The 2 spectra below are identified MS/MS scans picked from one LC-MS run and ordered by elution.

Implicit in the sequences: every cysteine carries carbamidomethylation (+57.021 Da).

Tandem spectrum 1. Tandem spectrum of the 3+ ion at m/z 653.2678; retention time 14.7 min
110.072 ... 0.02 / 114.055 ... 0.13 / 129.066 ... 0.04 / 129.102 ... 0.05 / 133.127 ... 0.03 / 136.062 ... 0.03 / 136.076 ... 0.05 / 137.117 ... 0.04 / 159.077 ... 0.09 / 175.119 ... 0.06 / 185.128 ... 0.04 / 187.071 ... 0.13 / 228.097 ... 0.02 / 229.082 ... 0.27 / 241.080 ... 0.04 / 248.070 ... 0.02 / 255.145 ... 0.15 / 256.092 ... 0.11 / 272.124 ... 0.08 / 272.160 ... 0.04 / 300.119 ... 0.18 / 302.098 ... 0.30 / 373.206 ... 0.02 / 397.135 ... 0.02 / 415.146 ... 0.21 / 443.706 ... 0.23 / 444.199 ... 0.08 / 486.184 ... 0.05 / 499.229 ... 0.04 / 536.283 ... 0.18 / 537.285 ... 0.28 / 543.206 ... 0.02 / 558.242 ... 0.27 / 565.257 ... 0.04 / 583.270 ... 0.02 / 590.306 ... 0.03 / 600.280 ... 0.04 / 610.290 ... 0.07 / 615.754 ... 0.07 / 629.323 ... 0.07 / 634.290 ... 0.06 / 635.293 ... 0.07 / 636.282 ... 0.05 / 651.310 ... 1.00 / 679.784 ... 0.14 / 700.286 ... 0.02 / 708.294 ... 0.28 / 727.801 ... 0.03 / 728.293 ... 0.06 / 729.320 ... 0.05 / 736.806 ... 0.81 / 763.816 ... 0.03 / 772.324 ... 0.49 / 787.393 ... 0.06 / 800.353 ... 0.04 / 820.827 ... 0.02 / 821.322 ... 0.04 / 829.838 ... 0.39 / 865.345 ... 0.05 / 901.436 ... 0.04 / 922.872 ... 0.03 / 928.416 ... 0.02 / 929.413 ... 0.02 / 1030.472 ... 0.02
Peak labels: immonium H 110.072, b1 114.055, int AG 129.066, int DA-CO 159.077, y1 175.119, int DA 187.071, b2 229.082, int SC 248.070, a3 272.124, b3 300.119, int DAD 302.098, b4-H2O 397.135, b4 415.146, y8(2+) 443.706, b5 486.184, b6 543.206, y11(2+) 558.242, y12(2+) 615.754, y14(2+) 679.784, y15(2+) 708.294, y16-H2O(2+) 727.801, y16(2+) 736.806, y17-NH3(2+) 763.816, y17(2+) 772.324, y18-H2O(2+) 820.827, y18-NH3(2+) 821.322, y18(2+) 829.838, y20(2+) 922.872
Putative IDs:
1. (+42.01)-ADADAGGGADGGDGRGGHSCR	0.99
Precursor error: +4.4 ppm
Bonds covered: 11 of 20

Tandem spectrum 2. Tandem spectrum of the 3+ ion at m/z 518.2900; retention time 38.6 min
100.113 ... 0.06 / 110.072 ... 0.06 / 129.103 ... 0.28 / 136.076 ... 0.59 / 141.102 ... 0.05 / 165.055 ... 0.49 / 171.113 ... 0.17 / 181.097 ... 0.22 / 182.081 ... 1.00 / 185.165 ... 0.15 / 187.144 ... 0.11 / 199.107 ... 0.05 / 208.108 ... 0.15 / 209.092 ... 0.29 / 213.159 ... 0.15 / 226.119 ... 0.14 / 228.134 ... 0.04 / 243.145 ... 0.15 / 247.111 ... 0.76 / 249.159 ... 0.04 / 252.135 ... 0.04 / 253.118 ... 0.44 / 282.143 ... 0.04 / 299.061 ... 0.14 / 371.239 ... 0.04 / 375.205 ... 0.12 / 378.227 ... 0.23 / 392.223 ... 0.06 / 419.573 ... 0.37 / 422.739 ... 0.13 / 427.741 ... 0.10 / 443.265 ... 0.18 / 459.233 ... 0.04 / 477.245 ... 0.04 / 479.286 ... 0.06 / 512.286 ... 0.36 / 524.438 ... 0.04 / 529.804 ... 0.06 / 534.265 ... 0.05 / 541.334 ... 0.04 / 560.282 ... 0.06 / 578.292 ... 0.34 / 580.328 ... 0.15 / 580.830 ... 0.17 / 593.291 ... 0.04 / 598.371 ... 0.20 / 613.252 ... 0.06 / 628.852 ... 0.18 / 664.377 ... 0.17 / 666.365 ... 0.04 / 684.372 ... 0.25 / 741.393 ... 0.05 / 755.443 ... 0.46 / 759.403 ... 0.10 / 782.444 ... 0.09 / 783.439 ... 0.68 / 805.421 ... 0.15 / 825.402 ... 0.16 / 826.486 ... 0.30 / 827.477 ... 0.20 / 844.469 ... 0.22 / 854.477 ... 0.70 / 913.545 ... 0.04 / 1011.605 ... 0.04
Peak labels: b2-H2O 208.108, b2-NH3 209.092, b2 226.119, int IGG 228.134, y2 247.111, int NKK 371.239, y3 375.205, y12(3+) 419.573, y8(2+) 422.739, b5-H2O 477.245, y9(2+) 479.286, prec-H2O(3+) 512.286, y10(2+) 529.804, b6-H2O 578.292, y11(2+) 580.328, b12-H2O(2+) 580.830, y12(2+) 628.852, y13(2+) 664.377, b9-H2O 805.421, y8 844.469
Putative IDs:
1. QPAPTTIGGLNKKPM	0.99
Precursor error: +2.5 ppm
Bonds covered: 8 of 14

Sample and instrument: This sample is of Homo sapiens origin. The sample: extract: whole proteome; method: triplex SILAC (light/medium/heavy), basic reversed-phase fractionation, Q Exactive; silac mix: light DMSO, medium lenalidomide 1 uM, heavy lenalidomide 10 uM; fraction: 03. The fragmentation method was HCD.